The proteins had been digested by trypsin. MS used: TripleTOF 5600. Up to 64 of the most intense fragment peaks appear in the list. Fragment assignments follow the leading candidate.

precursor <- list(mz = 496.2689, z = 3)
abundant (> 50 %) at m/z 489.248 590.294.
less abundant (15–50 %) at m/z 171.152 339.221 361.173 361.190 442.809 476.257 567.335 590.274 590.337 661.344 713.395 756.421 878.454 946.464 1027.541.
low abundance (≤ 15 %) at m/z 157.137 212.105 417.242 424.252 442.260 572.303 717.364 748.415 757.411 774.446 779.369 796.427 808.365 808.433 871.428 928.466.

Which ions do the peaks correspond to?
[(361.190, "y3 +GER"), (489.248, "y4 +Q"), (590.294, "y5 +T"), (661.344, "y6 +A"), (774.446, "y7 +I"), (946.464, "y9 +GD"), (442.260, "b4"), (713.395, "b7 +VGD"), (572.303, "y5-18"), (756.421, "y7-18"), (757.411, "y7-17"), (871.428, "y8-18"), (928.466, "y9-18"), (1027.541, "y10-18"), (424.252, "b4-18")]

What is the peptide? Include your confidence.
IQTVVGDIATQGER - 95%

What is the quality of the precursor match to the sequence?
From the calculated m/z, 496.2669, an error of +4.1 ppm follows.